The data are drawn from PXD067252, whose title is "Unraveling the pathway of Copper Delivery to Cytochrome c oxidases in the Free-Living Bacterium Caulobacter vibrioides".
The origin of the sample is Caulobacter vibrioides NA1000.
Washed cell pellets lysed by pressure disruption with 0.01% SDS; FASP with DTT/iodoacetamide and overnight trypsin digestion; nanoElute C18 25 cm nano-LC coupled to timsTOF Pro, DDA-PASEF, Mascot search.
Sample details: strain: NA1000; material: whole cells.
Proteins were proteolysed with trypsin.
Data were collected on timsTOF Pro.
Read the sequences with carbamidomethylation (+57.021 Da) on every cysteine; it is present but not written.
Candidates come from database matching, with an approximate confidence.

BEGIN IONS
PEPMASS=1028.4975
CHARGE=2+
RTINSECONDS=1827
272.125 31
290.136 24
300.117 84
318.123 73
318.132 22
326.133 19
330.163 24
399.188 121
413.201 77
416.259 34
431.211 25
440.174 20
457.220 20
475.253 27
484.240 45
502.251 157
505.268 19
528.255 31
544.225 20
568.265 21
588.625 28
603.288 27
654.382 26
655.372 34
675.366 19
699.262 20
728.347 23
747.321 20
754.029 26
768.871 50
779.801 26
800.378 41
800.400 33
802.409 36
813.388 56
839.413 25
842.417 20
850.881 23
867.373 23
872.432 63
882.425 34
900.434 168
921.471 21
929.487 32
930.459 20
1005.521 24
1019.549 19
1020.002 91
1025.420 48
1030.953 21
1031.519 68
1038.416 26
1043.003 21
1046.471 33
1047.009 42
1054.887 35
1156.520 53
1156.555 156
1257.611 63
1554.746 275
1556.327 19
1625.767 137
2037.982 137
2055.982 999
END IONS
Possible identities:
#1 TDTIAPEATPEGAEAGQ(deam)AGIR 85%
Precursor error: +2.3 ppm; Share of listed intensity explained: 67%; Cleavages seen: 9 of 20
Marked peaks: internal AEA at 272.125 | a3 at 290.136 | b3-H2O at 300.117 | b3 at 318.132 | internal PEAT at 399.188 | b4-H2O at 413.201 | y4 at 416.259 | b4 at 431.211 | y10-NH3(2+) at 457.220 | b5-H2O at 484.240 | b5 at 502.251 | b7 at 728.347 | y16-H2O(2+) at 768.871 | y8 at 802.409 | y17(2+) at 813.388 | a9 at 872.432 | b9-H2O at 882.425 | b9 at 900.434 | y10 at 930.459 | y12 at 1156.555 | y13 at 1257.611 | y16 at 1554.746 | y17 at 1625.767 | parent at 2055.982